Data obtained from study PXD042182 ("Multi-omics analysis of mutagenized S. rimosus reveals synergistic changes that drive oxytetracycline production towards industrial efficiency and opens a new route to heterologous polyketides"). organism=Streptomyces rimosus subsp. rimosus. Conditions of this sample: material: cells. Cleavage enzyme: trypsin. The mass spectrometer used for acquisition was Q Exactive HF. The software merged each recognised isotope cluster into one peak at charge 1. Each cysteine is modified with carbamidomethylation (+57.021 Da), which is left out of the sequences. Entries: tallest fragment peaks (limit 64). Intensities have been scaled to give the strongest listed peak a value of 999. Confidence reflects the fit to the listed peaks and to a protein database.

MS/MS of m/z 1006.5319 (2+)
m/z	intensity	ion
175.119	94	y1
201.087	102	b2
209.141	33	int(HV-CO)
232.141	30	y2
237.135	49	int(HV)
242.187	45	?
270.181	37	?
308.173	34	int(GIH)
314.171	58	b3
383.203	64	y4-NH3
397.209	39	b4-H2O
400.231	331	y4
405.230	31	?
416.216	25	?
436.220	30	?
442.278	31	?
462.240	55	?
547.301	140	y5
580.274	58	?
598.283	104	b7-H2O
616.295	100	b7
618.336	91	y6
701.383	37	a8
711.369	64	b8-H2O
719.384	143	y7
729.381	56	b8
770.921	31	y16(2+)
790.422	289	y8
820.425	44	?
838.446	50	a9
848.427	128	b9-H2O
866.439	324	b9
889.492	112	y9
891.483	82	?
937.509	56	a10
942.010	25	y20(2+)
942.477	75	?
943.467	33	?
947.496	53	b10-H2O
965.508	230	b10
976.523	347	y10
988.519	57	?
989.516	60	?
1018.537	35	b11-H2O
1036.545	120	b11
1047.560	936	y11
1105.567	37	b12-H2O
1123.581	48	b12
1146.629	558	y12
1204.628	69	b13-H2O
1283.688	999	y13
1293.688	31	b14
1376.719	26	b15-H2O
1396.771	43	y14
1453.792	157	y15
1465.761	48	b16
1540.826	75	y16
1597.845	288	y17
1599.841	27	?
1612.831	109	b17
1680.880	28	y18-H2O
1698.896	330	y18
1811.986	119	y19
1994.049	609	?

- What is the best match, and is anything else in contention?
  EALTGSGIHVASVATAFPAGR
Confidence: high

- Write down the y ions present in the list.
  y1, y2, y4, y5, y6, y7, y8, y9, y10, y11, y12, y13, y14, y15, y16, y17, y18, y19 and y20.

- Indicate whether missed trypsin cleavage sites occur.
  None were missed.

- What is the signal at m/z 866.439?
  The ion b9 gives the peak at m/z 866.439; it corresponds to the first 9 residues (EALTGSGIH), charge 1+.